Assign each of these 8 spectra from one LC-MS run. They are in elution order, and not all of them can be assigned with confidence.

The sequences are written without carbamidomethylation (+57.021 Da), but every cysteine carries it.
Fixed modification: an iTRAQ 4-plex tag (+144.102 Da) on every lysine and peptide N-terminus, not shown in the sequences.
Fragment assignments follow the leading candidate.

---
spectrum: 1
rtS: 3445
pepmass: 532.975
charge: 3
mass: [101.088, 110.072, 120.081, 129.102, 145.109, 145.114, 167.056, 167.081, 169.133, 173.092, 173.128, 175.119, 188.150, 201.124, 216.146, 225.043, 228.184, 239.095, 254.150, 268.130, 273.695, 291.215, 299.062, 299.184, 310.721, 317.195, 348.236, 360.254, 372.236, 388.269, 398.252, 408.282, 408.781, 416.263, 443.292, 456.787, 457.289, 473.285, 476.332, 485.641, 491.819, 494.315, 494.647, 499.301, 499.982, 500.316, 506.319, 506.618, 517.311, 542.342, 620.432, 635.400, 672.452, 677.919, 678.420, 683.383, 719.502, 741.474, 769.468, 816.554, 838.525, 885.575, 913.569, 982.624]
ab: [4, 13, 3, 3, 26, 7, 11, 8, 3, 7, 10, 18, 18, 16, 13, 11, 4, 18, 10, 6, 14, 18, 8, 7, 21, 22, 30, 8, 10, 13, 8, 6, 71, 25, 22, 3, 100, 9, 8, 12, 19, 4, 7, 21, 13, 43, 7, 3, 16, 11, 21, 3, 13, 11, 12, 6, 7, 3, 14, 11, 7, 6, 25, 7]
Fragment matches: y1 = 291.215, y2 = 348.236, y3 = 620.432, y3^2 = 310.721, y4 = 719.502, y4^2 = 360.254, y5 = 816.554, y5^2 = 408.781, b1 = 216.146, b2 = 317.195, b3 = 416.263, b4 = 517.311, y6-98 = 885.575, y6-98^2 = 443.292, y7-98 = 982.624, y7-98^2 = 491.819, y8-98^2 = 542.342, b2-18 = 299.184, b3-18 = 398.252, b4-18 = 499.301, b6-98 = 683.383, a1 = 188.150, a3 = 388.269, parent-98^3 = 500.316, int TV-28 = 173.128, int TV = 201.124, cleaved tag = 145.109
Top hit: ATVTPS[Phospho]PVKGK, almost certain
Chemical formula: C60[13C]9H122N16[15N]3O21P
Share of listed intensity explained: 54%

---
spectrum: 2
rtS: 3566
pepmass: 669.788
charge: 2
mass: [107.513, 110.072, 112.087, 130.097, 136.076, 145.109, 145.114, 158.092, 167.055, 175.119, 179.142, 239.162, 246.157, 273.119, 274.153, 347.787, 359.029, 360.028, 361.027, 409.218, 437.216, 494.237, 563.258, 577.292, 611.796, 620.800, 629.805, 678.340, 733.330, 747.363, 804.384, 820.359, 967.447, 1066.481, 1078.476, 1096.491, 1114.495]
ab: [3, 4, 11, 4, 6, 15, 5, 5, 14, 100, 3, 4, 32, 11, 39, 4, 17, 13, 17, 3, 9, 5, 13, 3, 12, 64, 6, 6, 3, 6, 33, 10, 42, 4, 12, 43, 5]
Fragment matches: y1 = 175.119, y5 = 577.292, y6 = 678.340, b1 = 274.153, b2 = 437.216, b3 = 494.237, y1-17 = 158.092, y2-17 = 273.119, y7-98 = 747.363, y8-98 = 804.384, y9-98 = 967.447, b4-98 = 563.258, b9-98 = 1066.481, a1 = 246.157, a2 = 409.218, parent-98^2 = 620.800, immonium R-17 = 112.087, immonium Y = 136.076, cleaved tag = 145.109
Top hit: EYGS[Phospho]TSSIDR, almost certain
Chemical formula: C49[13C]3H84N14[15N]O24P
Share of listed intensity explained: 69%

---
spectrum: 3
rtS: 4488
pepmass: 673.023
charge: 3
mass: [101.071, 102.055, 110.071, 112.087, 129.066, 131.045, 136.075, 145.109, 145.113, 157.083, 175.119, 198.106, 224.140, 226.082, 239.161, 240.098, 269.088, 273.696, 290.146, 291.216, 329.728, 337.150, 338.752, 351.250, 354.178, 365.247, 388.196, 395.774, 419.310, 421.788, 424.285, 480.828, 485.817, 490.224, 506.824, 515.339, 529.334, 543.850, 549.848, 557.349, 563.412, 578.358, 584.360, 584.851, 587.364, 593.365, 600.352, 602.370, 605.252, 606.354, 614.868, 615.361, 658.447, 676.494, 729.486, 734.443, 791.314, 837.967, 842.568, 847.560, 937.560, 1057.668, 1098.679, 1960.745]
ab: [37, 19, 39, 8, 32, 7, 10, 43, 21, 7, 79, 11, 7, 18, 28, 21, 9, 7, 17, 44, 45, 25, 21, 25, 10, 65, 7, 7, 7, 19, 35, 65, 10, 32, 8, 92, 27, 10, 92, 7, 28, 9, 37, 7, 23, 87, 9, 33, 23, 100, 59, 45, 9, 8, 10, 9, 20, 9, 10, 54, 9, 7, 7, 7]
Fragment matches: y1 = 175.119, y2 = 290.146, y4 = 490.224, y5 = 605.252, y7 = 791.314, b3 = 658.447, b3^2 = 329.728, b4 = 729.486, b4^2 = 365.247, b5 = 842.568, b5^2 = 421.788, b6^2 = 485.817, b7 = 1098.679, b7^2 = 549.848, immonium Q = 101.071, immonium E = 102.055, immonium R-17 = 112.087, cleaved tag = 145.109
Top hit: KIQALQQQADDAEDR, almost certain
Chemical formula: C78[13C]6H141N25[15N]2O30
Share of listed intensity explained: 32%

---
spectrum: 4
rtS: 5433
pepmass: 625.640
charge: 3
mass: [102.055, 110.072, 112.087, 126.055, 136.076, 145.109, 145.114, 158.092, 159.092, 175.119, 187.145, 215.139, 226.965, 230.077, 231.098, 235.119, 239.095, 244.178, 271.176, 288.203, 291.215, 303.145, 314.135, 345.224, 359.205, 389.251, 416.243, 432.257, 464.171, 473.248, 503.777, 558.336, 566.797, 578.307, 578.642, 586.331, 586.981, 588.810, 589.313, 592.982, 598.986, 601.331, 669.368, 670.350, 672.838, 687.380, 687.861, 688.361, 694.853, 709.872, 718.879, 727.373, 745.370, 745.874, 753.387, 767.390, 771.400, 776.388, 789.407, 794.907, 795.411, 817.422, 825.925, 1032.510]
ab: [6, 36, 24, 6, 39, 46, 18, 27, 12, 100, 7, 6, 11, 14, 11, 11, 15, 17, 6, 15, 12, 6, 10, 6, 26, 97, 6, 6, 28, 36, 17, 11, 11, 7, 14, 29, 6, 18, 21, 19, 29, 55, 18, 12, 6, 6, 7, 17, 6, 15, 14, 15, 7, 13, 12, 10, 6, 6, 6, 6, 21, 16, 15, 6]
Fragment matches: y1 = 175.119, y2 = 288.203, y3 = 389.251, y5 = 601.331, b1 = 244.178, b2 = 359.205, b3 = 473.248, b4 = 586.331, b5 = 687.380, b7^2 = 503.777, y1-17 = 158.092, y2-17 = 271.176, y7-98 = 771.400, y12-98^2 = 709.872, y13-98^2 = 767.390, b5-18 = 669.368, b5-17 = 670.350, b9-98^2 = 588.810, b11-98^2 = 694.853, b12-98^2 = 745.370, a4 = 558.336, parent-98^3 = 592.982, int LT-28 = 187.145, int LT = 215.139, int DN = 230.077, int PDT = 314.135, immonium R-17 = 112.087, immonium Y = 136.076, cleaved tag = 145.109, b9-98^2 M+1 = 589.313
Top hit: VDNLTYRTS[Phospho]PDTLR, more likely than not; alternatively VDNLTYRT[Phospho]SPDTLR, less likely
Same sequence; the site is what is uncertain.

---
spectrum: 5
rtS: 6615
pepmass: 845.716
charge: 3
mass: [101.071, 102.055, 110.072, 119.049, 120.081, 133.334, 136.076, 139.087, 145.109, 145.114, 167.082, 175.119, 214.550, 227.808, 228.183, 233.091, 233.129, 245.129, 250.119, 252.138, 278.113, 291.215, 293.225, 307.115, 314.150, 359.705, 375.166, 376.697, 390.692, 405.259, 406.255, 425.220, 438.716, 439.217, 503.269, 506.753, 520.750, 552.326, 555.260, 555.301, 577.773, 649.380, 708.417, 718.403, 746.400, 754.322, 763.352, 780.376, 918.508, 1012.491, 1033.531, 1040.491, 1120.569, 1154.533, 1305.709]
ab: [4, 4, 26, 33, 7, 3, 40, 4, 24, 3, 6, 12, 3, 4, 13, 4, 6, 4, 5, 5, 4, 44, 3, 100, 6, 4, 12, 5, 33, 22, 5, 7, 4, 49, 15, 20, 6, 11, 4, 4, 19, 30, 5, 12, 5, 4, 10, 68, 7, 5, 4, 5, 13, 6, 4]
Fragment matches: y1 = 291.215, y2 = 405.259, y3 = 552.326, y4 = 649.380, b3 = 503.269, b3^2 = 252.138, b5 = 780.376, b5^2 = 390.692, b6^2 = 439.217, b7 = 1040.491, b7^2 = 520.750, b8 = 1154.533, b8^2 = 577.773, y5-98 = 718.403, y5-98^2 = 359.705, y7-98 = 918.508, y9-98 = 1120.569, b5-17 = 763.352, a7 = 1012.491, int PF = 245.129, int YN-28 = 250.119, int YN = 278.113, int YNP = 375.166, immonium F = 120.081, immonium Y = 136.076, cleaved tag = 145.109
Top hit: SRDYNPYNYSDSIS[Phospho]PFNK, almost certain
Chemical formula: C104[13C]6H160N27[15N]2O38P
Share of listed intensity explained: 60%

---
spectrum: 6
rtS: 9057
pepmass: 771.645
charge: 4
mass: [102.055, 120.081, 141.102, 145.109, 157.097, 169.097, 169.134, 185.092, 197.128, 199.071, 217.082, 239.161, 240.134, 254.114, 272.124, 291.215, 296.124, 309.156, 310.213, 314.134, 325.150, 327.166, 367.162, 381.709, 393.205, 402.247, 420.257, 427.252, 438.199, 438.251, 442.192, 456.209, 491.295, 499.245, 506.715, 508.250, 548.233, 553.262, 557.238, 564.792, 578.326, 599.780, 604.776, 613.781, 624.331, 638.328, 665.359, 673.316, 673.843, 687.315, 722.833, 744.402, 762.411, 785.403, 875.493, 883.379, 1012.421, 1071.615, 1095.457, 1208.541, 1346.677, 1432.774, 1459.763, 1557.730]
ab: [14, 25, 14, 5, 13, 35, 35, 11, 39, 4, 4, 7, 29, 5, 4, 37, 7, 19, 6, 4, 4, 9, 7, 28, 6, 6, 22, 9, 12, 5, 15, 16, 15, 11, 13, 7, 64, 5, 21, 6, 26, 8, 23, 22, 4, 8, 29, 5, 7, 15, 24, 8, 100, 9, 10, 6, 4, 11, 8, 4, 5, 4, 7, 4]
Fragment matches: y1 = 291.215, y2 = 420.257, y3 = 491.295, y4 = 578.326, y5 = 665.359, y6 = 762.411, y6^2 = 381.709, y7 = 875.493, y7^2 = 438.251, y9 = 1071.615, b7 = 883.379, b7^2 = 442.192, b8 = 1012.421, b8^2 = 506.715, b9^2 = 557.238, b10^2 = 613.781, b11^2 = 687.315, b12^2 = 722.833, b13 = 1557.730, y2-18 = 402.247, y6-18 = 744.402, b3-18 = 427.252, b7-98 = 785.403, b7-98^2 = 393.205, b9-18 = 1095.457, b9-98^2 = 508.250, b9-18^2 = 548.233, b10-18 = 1208.541, b10-98^2 = 564.792, b10-18^2 = 604.776, b11-98^2 = 638.328, b12-98 = 1346.677, b12-98^2 = 673.843, b13-98 = 1459.763, int PA-28 = 141.102, int PS-28 = 157.097, int PA = 169.097, int PV-28 = 169.134, int PS = 185.092, int PV = 197.128, int SE-18 = 199.071, int SE = 217.082, int PAA = 240.134, int PSS-18 = 254.114, int PSS = 272.124, int SEP-18 = 296.124, int PVI = 310.213, int SEP = 314.134, int PAAS = 327.166, int PAASE = 456.209, int PAASEP = 553.262, immonium E = 102.055, immonium F = 120.081, cleaved tag = 145.109
Top hit: RGSGS[Phospho]VDETLFALPAASEPVIPSSAEK, about even; alternatively RGS[Phospho]GSVDETLFALPAASEPVIPSSAEK, less likely
Same sequence; the site is what is uncertain.

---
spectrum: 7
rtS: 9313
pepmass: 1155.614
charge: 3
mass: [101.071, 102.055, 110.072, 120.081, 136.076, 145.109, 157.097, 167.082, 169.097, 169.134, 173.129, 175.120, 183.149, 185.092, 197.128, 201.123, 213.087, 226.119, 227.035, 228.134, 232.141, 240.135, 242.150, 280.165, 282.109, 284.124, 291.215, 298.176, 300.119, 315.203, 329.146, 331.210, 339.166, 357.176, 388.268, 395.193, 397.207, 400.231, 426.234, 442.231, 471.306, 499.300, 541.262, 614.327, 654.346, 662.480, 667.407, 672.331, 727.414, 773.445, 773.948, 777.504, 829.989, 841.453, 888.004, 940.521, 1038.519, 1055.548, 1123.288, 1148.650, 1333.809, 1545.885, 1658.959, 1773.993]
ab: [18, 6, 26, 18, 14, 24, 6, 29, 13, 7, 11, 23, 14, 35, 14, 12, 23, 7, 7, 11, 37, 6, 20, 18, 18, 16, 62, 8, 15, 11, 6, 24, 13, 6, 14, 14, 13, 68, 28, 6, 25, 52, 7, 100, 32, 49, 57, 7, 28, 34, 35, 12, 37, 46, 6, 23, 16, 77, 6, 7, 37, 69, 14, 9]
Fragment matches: y1 = 291.215, y3 = 662.480, y4 = 777.504, y9 = 1333.809, y9^2 = 667.407, y11 = 1545.885, y11^2 = 773.445, y12 = 1658.959, y12^2 = 829.989, y13 = 1773.993, b1 = 232.141, b2 = 331.210, b3-98 = 400.231, b4-98 = 499.300, b5-98 = 614.327, b6-98 = 727.414, b7-98 = 841.453, b8-98 = 940.521, b9-98 = 1055.548, int PS-28 = 157.097, int PS-18 = 167.082, int SL-28 = 173.129, int PS = 185.092, int SL = 201.123, int DP = 213.087, int LN = 228.134, int LQ = 242.150, int PSL-18 = 280.165, int DPS-18 = 282.109, int PDA = 284.124, int PSL = 298.176, int DPS = 300.119, int NVD = 329.146, int QID = 357.176, int IPDA = 397.207, int PSLQ = 426.234, int VDLN = 442.231, int PSLQID = 654.346, immonium Q = 101.071, immonium E = 102.055, cleaved tag = 145.109, y11^2 M+1 = 773.948
Top hit: SVS[Phospho]VDLNVDPSLQIDIPDALSERDKVK, almost certain
Chemical formula: C139[13C]9H251N37[15N]3O52P
Share of listed intensity explained: 82%

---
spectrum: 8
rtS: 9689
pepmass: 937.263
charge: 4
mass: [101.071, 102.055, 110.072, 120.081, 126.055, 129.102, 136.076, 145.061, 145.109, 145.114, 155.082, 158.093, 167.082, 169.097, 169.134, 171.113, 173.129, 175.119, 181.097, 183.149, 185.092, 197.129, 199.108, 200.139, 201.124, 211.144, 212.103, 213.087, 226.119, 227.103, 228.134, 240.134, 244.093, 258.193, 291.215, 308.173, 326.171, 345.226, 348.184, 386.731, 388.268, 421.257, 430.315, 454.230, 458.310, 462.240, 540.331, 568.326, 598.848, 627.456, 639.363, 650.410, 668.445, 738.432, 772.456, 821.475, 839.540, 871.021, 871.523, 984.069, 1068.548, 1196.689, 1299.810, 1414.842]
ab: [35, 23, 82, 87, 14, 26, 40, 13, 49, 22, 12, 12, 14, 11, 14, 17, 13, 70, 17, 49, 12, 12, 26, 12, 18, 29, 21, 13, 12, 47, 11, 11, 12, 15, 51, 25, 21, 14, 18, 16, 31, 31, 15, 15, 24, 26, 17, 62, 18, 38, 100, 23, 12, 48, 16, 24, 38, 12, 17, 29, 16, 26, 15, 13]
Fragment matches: y1 = 175.119, y5 = 627.456, y7 = 839.540, y10 = 1299.810, y10^2 = 650.410, y11 = 1414.842, y14^2 = 871.021, y16^2 = 984.069, b1 = 308.173, b2 = 421.257, b3 = 568.326, b4 = 639.363, b5 = 738.432, y1-17 = 158.093, a3 = 540.331, int AV = 171.113, int VT-28 = 173.129, int PD-28 = 185.092, int PE-28 = 199.108, int VQ-28 = 200.139, int VT = 201.124, int NP = 212.103, int PD = 213.087, int PE = 227.103, int VQ = 228.134, int PEV = 326.171, int PEVQ = 454.230, immonium Q = 101.071, immonium E = 102.055, immonium F = 120.081, immonium Y = 136.076, cleaved tag = 145.109, y14^2 M+1 = 871.523
Top hit: YLFAVTGNGLANQGNNPEVQVDTSKPDILILR picked at isotope +1, highly likely
Chemical formula: C161[13C]6H270N44[15N]2O51
Share of listed intensity explained: 60%

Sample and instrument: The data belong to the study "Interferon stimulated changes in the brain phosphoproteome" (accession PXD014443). The sample was taken from Mus musculus. Sample conditions: material: primary astrocytes; extract: singly phosphorylated peptides; fraction: 2. Enzymatic digestion was performed using trypsin. Source instrument: Q Exactive.